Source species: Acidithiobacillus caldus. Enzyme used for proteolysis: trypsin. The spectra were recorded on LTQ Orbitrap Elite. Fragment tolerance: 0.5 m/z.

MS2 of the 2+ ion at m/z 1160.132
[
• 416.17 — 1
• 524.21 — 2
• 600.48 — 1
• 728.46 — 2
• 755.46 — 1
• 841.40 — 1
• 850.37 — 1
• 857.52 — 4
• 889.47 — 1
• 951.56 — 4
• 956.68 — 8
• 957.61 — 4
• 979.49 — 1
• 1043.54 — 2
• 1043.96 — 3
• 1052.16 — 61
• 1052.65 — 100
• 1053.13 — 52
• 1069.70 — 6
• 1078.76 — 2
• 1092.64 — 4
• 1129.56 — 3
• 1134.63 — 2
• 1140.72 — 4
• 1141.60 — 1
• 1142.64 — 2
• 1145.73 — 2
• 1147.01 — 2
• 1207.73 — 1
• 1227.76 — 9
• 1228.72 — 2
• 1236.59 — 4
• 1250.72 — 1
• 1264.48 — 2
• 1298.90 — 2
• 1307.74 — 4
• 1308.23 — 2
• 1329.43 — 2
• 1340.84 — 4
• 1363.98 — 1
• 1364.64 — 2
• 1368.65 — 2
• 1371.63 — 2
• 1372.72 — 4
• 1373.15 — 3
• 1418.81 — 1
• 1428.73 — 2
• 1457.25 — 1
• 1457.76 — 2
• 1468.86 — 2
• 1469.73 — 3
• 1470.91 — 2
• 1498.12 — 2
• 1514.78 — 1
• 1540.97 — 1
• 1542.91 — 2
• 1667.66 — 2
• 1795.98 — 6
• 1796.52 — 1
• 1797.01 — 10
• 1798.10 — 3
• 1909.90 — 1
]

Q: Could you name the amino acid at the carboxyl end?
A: R = arginine.

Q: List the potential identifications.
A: SEPPLPSAAELSAIVEQALGLAR (confidence 99%)

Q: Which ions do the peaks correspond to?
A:
* 728.46 = y7
* 857.52 = y8
* 951.56 = a10
* 956.68 = y9
* 957.61 = y9 13C
* 1052.16 = y21^2+
* 1069.70 = y10
* 1092.64 = b11
* 1140.72 = y11
* 1141.60 = y11 13C
* 1227.76 = y12
* 1228.72 = y12 13C
* 1340.84 = y13
* 1795.98 = y18

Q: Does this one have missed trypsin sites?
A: Missed cleavages: none.

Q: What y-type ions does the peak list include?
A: y7, y8, y9, y10, y11, y12, y13, y18 and y21.

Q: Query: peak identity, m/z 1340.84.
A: At m/z 1340.84 the ion is y13, which denotes the last 13 residues (LSAIVEQALGLAR), charge 1+.